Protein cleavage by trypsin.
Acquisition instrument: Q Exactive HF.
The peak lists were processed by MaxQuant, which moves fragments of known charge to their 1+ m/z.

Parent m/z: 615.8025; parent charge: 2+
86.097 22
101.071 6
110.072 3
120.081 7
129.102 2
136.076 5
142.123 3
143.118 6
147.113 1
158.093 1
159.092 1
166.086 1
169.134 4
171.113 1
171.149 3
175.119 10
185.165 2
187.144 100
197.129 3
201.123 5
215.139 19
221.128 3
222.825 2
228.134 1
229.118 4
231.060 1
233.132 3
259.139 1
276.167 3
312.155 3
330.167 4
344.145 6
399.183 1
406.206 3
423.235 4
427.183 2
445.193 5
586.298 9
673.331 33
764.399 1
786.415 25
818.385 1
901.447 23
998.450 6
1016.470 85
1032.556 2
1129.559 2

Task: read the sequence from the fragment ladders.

Precursor: m/z 615.8025; charge: 2+; neutral mass: 1229.590 Da.

The y ladder begins at 19.018 (water plus a proton) and is read from the C-terminus:
y1 175.119: +156.101 = R
y2 276.167: +101.048 = T
y3 423.235: +147.068 = F
y4 586.298: +163.063 = Y
y5 673.331: +87.033 = S
y6 786.415: +113.084 = L/I
y7 901.447: +115.032 = D
y8 1016.470: +115.023 = D
y9 1129.559: +113.089 = L/I
From the last y ion to the whole peptide (MH+): 101.04 = T

Reading the b ions from the N-terminus, with a proton (1.007) as the start:
b2 215.139: +214.132 = a gap that may be L/I + T (this step gives no order)
b3 330.167: +115.028 = D
b4 445.193: +115.026 = D

The peptide comes out as TLDDLSYFTR, calculated mass 1229.593 Da. The mass differences alone cannot distinguish L from I.

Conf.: confident, 99%
Peaks accounted for:
  86.10 imm. L/I
  120.08 imm. F
  136.08 imm. Y
  158.09 y1-NH3
  175.12 y1
  187.14 a2
  197.13 b2-H2O
  201.12 LS internal
  215.14 b2
  229.12 LD internal
  231.06 DD internal
  259.14 y2-NH3
  276.17 y2
  312.16 b3-H2O
  330.17 b3
  344.15 LDD internal
  406.21 y3-NH3
  423.24 y3
  427.18 b4-H2O
  445.19 b4
  586.30 y4
  673.33 y5
  786.42 y6
  901.45 y7
  998.45 y8-H2O
  1016.47 y8
  1129.56 y9